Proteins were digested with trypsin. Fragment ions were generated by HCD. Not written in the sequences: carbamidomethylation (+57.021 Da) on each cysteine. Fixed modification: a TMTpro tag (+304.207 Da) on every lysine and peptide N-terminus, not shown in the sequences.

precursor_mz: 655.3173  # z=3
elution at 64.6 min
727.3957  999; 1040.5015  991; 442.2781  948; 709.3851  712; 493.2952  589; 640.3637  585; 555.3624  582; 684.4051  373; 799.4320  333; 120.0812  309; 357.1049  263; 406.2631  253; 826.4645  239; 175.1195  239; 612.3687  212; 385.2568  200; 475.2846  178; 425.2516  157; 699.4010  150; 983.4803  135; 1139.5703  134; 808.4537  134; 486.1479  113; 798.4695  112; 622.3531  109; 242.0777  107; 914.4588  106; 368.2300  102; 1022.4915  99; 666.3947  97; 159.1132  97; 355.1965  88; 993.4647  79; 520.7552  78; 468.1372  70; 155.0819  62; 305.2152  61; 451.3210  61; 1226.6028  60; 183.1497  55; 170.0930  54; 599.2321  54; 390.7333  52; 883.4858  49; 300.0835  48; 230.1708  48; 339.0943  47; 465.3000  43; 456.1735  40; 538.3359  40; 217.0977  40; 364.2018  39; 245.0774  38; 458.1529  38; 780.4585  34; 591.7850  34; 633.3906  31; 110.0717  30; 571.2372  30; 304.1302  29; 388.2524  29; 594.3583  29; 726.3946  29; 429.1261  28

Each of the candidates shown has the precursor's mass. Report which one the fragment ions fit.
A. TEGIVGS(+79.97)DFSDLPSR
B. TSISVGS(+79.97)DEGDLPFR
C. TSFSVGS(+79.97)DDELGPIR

TSFSVGS(+79.97)DDELGPIR, listed as C. The number of matched b and y ions is 2 for A, 3 for B and 13 for C.

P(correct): 99%
Ions assigned: immonium F at 120.0812 | internal-GP at 155.0819 | y1 at 175.1195 | internal-DE at 245.0774 | cleaved tag at 305.2152 | y3-NH3 at 368.2300 | y3 at 385.2568 | b1 at 406.2631 | y4-NH3 at 425.2516 | y4 at 442.2781 | a2 at 465.3000 | b2-H2O at 475.2846 | b2 at 493.2952 | y10-H3PO4^2 at 520.7552 | y5-NH3 at 538.3359 | y5 at 555.3624 | a3 at 612.3687 | b3-H2O at 622.3531 | b3 at 640.3637 | y6-H2O at 666.3947 | y6 at 684.4051 | a4 at 699.4010 | b4-H2O at 709.3851 | b4 at 727.3957 | a5 at 798.4695 | y7 at 799.4320 | b5-H2O at 808.4537 | b5 at 826.4645 | b6 at 883.4858 | y8 at 914.4588 | y9-H3PO4 at 983.4803 | y10-H3PO4 at 1040.5015 | y11-H3PO4 at 1139.5703 | y12-H3PO4 at 1226.6028